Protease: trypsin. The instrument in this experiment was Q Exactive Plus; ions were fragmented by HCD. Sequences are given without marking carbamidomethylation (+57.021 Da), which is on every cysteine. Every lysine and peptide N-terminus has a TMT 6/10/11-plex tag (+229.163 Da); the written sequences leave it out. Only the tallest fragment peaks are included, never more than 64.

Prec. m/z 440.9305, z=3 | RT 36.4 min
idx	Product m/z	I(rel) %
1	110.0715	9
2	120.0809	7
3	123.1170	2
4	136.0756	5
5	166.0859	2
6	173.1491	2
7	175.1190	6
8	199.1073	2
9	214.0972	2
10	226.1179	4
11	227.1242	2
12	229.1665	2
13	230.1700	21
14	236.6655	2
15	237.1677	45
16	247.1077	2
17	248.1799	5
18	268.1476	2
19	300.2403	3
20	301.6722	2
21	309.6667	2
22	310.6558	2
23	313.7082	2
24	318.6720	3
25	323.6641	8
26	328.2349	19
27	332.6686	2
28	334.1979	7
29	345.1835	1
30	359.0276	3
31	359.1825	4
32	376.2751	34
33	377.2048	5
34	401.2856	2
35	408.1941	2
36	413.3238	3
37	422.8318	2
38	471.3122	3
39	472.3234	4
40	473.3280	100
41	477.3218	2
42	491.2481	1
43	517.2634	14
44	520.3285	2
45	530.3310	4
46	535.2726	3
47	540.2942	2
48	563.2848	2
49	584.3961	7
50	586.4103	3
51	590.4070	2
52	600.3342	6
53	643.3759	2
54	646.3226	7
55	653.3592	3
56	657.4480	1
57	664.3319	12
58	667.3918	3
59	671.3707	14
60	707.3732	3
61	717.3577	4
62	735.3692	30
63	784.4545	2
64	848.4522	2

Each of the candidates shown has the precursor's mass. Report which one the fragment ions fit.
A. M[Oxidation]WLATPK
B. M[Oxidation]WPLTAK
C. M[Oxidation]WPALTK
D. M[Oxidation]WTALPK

D fits best.

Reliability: secure
Assignments:
| m/z | ion |
|---|---|
| 376.2751 | y1+ |
| 473.3280 | y2+ |
| 237.1677 | y2++ |
| 586.4103 | y3+ |
| 657.4480 | y4+ |
| 377.2048 | b1+ |
| 563.2848 | b2+ |
| 664.3319 | b3+ |
| 735.3692 | b4+ |
| 848.4522 | b5+ |
| 600.3342 | b3-CH4SO+ |
| 646.3226 | b3-H2O+ |
| 671.3707 | b4-CH4SO+ |
| 717.3577 | b4-H2O+ |
| 784.4545 | b5-CH4SO+ |
| 707.3732 | a4+ |
| 230.1700 | whole tag |